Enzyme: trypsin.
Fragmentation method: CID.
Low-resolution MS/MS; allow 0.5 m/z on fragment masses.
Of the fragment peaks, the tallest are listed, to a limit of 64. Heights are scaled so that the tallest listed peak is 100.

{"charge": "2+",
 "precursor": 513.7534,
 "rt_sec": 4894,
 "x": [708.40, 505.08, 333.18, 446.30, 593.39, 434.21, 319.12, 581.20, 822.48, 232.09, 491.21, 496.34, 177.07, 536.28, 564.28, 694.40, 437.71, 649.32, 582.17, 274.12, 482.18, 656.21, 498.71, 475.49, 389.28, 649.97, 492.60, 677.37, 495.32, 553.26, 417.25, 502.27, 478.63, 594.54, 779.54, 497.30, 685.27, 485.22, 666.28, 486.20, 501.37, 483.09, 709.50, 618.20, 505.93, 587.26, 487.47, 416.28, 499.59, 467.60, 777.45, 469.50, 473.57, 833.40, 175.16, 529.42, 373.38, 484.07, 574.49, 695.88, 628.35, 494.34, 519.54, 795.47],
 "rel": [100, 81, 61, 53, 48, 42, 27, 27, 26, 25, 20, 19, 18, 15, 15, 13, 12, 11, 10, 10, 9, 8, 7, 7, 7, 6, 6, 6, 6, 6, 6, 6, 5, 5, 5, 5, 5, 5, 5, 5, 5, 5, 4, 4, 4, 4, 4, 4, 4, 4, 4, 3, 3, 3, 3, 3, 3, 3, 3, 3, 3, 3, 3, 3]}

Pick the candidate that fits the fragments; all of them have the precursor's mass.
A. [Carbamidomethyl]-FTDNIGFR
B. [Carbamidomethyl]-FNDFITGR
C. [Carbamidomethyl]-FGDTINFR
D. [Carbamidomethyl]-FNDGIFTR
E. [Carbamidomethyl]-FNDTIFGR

Candidate B, [Carbamidomethyl]-FNDFITGR. Matching b and y ions: 3 for A, 12 for B, 4 for C, 8 for D and 9 for E.

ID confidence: 85%
Explained peaks: 175.16 y1, 177.07 a1, 232.09 y2, 319.12 b2, 333.18 y3, 416.28 b3-H2O, 417.25 b3-NH3, 434.21 b3, 446.30 y4, 505.08 precursor-H2O²⁺, 553.26 a4, 564.28 b4-NH3, 581.20 b4, 582.17 b4 isotope, 593.39 y5, 594.54 y5 isotope, 677.37 b5-NH3, 694.40 b5, 708.40 y6, 709.50 y6 isotope, 777.45 b6-H2O, 795.47 b6, 822.48 y7